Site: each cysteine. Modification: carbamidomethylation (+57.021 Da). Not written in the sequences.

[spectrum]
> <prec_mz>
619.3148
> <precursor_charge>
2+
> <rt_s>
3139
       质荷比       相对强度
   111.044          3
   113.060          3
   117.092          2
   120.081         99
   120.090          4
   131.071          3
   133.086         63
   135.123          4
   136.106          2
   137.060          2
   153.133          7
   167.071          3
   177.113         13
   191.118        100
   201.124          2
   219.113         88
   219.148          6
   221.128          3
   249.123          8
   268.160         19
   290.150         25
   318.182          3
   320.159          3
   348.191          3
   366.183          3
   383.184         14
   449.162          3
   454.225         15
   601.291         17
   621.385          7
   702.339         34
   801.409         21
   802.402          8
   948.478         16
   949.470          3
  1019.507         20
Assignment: AFAFVTFADDK[Label:13C(6)], 99%
Modified residues: a heavy SILAC label on K11
Calculated mass: 1236.6122 Da
Share of listed intensity explained: 81%
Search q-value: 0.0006
Source protein: TAR DNA-binding protein 43 (Tardbp, Q921F2)
Location: 228-238
Taxon: Mus musculus
Measured neutral mass: 1236.615 Da
Order not fixed by the main ion series: A1-F2
Matched peaks:
- a2, 191.118
- imm F, 120.081
- b2, 219.113
- y6, 702.339
- b3, 290.150
- y7, 801.409
- y9, 1019.507
- y2, 268.160
- y5, 601.291
- y8, 948.478
- y4, 454.225
- y3, 383.184
- TF internal, 249.123
- y1, 153.133
- y1-H2O, 135.123
- FVT internal, 348.191
- FAF internal, 366.183
- AFV internal, 318.182
- TFA internal, 320.159
- TF-CO internal, 221.128
- y1-NH3, 136.106
- VT internal, 201.124

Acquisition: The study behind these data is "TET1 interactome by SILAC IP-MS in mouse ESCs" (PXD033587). The origin of the sample is Mus musculus. Experimental condition: material: embryonic stem cells; silac mix: Tet1 FLAG IP (light) vs empty vector IP (heavy). Digestion protease: trypsin. Tandem mass spectra were obtained on LTQ Orbitrap Velos by means of HCD fragmentation.